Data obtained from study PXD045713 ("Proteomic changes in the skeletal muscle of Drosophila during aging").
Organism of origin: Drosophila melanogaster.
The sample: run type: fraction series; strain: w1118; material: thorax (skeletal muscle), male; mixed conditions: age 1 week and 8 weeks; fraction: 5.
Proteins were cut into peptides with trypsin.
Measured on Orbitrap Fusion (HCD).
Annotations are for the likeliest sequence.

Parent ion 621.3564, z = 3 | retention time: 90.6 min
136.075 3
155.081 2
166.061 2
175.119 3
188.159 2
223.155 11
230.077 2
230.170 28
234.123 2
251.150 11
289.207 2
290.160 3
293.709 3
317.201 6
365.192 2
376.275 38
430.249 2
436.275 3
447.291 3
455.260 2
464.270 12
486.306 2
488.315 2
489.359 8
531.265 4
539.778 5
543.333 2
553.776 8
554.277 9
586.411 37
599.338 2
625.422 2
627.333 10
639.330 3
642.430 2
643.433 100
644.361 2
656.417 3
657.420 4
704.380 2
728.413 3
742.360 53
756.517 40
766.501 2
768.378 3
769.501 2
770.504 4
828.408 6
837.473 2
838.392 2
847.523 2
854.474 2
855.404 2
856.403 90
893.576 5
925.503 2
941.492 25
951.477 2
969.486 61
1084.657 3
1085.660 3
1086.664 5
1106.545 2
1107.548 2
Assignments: Y immonium 136.075, internal-GP 155.081, internal-LH-CO 223.155, internal-DN 230.077, intact tag 230.170, internal-LH 251.150, a1 289.207, y3^2 293.709, b1 317.201, internal-NLH 365.192, y1 376.275, a2 436.275, y6^2 447.291, b2 464.270, y2 489.359, b7^2 553.776, b7^2 iso1 554.277, y3 586.411, a3 599.338, y4-H2O 625.422, b3 627.333, y4 643.433, b4 742.360, y5 756.517, a5 828.408, b5-H2O 838.392, b5 856.403, y6 893.576, a6 941.492, b6-H2O 951.477, b6 969.486, b7 1106.545, b7 iso1 1107.548
Call: [+229.1629]-SFYDNLHLGPLK[+229.1629]
Match confidence: confident
Elemental formula: C82[13C]8H138N18[15N]2O22; Precursor error: -1.6 ppm; Intensity explained: 88%; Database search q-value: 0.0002